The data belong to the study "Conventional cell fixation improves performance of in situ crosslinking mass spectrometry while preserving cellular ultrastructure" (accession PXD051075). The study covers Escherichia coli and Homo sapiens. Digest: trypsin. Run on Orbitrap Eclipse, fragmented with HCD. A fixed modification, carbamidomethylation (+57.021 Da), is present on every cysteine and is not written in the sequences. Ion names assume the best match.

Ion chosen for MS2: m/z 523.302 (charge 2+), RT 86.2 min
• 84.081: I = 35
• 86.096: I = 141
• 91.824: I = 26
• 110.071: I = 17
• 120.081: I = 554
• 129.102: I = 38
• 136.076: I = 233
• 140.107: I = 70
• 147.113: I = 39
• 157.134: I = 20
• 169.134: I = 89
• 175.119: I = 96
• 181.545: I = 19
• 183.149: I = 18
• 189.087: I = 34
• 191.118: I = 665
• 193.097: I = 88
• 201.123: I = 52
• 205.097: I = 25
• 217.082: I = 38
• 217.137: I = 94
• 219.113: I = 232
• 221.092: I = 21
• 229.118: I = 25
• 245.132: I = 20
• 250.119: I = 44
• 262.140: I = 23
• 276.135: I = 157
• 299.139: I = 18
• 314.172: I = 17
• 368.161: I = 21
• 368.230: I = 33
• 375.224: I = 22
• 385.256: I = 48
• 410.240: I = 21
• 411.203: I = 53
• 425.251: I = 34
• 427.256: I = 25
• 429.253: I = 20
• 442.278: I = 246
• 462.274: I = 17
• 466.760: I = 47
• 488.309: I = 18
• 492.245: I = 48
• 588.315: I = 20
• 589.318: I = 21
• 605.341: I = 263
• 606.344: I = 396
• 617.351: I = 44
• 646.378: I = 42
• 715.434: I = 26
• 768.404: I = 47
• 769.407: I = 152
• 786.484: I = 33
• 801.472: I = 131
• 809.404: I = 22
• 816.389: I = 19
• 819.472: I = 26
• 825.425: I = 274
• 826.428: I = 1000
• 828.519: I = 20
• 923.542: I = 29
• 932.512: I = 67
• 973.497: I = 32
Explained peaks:
- 84.081: imm. K-NH3
- 86.096: imm. L/I
- 129.102: y1-H2O
- 147.113: y1
- 217.137: a2
- 245.132: b2
- 262.140: y2
- 375.224: y3
- 429.253: b3
- 466.760: y7 2+
- 488.309: y4
- 617.351: y5
- 801.472: y6
- 932.512: y7
Proposed peptides:
- LMK[+56.0262]EILDK (confidence 40%)
- anything else (confidence 60%)